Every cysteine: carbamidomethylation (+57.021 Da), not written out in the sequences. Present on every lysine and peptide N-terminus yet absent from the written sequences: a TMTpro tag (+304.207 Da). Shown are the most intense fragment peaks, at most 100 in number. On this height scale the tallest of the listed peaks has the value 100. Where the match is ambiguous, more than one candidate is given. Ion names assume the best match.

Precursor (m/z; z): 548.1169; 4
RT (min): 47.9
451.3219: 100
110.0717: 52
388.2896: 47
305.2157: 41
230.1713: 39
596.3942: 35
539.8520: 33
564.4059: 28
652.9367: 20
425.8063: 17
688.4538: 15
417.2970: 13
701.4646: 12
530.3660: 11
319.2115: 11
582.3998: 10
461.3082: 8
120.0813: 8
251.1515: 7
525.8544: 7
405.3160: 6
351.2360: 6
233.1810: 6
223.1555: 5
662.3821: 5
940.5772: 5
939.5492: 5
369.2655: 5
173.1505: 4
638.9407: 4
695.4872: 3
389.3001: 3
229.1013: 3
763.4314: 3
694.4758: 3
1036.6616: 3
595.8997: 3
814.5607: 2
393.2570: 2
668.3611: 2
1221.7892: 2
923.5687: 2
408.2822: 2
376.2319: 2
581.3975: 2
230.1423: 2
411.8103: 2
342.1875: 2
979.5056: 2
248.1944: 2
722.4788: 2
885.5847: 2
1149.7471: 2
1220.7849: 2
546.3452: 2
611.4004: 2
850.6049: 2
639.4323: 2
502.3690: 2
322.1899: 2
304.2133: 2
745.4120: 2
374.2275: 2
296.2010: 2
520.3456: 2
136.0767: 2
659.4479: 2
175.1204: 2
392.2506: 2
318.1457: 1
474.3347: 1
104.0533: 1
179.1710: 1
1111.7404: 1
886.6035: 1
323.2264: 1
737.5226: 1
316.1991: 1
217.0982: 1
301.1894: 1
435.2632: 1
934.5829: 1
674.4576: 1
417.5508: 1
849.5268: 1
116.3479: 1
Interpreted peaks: M immonium at 104.0533; H immonium at 110.0717; int LH-CO at 223.1555; int PM at 229.1013; int LH at 251.1515; whole tag at 305.2157; int ALH at 322.1899; int LPM at 342.1875; y3++ at 351.2360; b1++ at 369.2655; b2-NH3++ at 417.2970; b2++ at 425.8063; y1+ at 451.3219; b3++ at 474.3347; b4++ at 539.8520; y2+ at 564.4059; b5++ at 596.3942; b6++ at 652.9367; b7++ at 688.4538; y3+ at 701.4646; b1+ at 737.5226; y4+ at 814.5607; b2+ at 850.6049; y5+ at 885.5847
Peptide call: KLPMILALHLK (almost certain, 99%)
PTMs: only the fixed ones; Elemental formula: C85[13C]21H184N18[15N]6O21S; Error: +3.2 ppm; Bond coverage: 10 of 10; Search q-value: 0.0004; Species: Mus musculus; Order not shown by the fragments: none

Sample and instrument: The sample under study is from Mus musculus. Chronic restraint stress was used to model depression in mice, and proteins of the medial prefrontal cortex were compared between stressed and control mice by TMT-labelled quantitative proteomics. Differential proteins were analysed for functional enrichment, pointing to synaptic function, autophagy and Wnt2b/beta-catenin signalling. The peptides come from proteins digested with trypsin. Spectrometer: Orbitrap Fusion Lumos.